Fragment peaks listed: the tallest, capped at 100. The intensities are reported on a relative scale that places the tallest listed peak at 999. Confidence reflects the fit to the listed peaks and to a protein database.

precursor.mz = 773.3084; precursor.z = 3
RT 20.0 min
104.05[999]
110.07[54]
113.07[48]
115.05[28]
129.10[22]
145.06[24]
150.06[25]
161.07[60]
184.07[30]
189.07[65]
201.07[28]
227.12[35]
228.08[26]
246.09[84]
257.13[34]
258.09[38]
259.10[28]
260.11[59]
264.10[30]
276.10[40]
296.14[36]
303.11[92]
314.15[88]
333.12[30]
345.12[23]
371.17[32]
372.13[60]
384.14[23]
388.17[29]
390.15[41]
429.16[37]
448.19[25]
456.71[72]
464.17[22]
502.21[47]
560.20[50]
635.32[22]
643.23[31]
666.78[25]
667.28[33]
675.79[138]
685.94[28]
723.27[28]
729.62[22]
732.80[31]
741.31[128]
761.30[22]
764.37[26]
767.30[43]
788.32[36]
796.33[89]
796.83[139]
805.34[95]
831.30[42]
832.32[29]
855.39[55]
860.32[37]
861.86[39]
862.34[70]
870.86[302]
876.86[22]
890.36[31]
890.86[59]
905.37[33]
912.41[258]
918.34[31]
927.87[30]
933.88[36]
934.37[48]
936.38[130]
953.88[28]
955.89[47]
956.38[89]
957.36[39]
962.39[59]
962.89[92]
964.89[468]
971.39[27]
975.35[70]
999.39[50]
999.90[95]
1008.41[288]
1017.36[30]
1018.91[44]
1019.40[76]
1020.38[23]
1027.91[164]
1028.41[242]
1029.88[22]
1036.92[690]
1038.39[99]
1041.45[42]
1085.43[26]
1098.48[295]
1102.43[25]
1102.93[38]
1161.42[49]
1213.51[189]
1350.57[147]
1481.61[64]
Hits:
1. GGMGSGMMQMHDGEGPHRGQNM(ox) (prob. 0.70)
2. GGMGSGMMQMHDGEGPH(ox)RGQNM (prob. 0.20)
3. GGMGSGMMQMHDGEGP(ox)HRGQNM (prob. 0.10)
The peaks do not settle the modification site.
Source protein: Zinc resistance-associated protein homolog (DVU_3384, Q725P0) | Position in protein: 152-173 | Protein's organism: Nitratidesulfovibrio vulgaris | Observed mass: 2316.903 Da
Peak identities for the leading candidate:
855.39,y7
912.41,y8
456.71,y8 2+
1041.45,y9
1098.48,y10
1213.51,y11
1350.57,y12
675.79,y12 2+
1481.61,y13
741.31,y13 2+
805.34,y14 2+
870.86,y15 2+
936.38,y16 2+
964.89,y17 2+
1008.41,y18 2+
1036.92,y19 2+
1102.43,y20 2+
115.05,b2
246.09,b3
303.11,b4
390.15,b5
955.89,b19 2+
666.78,y12-H2O 2+
667.28,y12-NH3 2+
732.80,y13-NH3 2+
796.33,y14-H2O 2+
796.83,y14-NH3 2+
861.86,y15-H2O 2+
862.34,y15-NH3 2+
956.38,y17-NH3 2+
999.39,y18-H2O 2+
999.90,y18-NH3 2+
1027.91,y19-H2O 2+
1028.41,y19-NH3 2+
228.08,b3-H2O
372.13,b5-H2O
429.16,b6-H2O
560.20,b7-H2O
767.30,precursor-H2O 3+
145.06,internal GS
161.07,internal GM-CO
189.07,internal GM
258.09,internal MGS-H2O
260.11,internal MQ
276.10,internal MGS
333.12,internal GMGS
384.14,internal MHD
104.05,imm(M)
110.07,imm(H)
1102.93,y20 2+ isotope

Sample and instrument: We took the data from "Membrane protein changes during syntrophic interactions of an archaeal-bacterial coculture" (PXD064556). Species listed for the study: Nitratidesulfovibrio vulgaris str. Hildenborough and Methanococcus maripaludis S2. Sample conditions: material: whole cells; medium: CCMA medium, anaerobic, 37 °C; time: stationary phase. Proteolysis was carried out with trypsin. These are HCD spectra acquired on Orbitrap Exploris 480.